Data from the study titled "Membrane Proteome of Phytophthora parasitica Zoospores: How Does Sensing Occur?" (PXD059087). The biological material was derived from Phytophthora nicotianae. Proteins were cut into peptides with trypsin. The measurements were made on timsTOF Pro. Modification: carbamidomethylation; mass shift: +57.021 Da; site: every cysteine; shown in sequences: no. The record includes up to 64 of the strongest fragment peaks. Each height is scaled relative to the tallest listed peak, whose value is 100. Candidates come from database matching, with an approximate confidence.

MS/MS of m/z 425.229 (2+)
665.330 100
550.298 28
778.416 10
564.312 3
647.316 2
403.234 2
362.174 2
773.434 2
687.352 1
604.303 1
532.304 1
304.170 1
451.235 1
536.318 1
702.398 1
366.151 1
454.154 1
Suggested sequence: ALDFVER, 0.99
Calculated mass: 848.4392 Da
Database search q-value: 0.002
Precursor neutral mass: 848.443 Da
Order not shown by the fragments: V5-R7
Assignments:
665.330 100 y5
550.298 28 y4
778.416 10 y6
564.312 3 n/a
647.316 2 y5-H2O
403.234 2 y3
362.174 2 internal DFV
773.434 2 n/a
687.352 1 n/a
604.303 1 n/a
532.304 1 n/a
304.170 1 n/a
451.235 1 n/a
536.318 1 n/a
702.398 1 n/a
366.151 1 n/a
454.154 1 n/a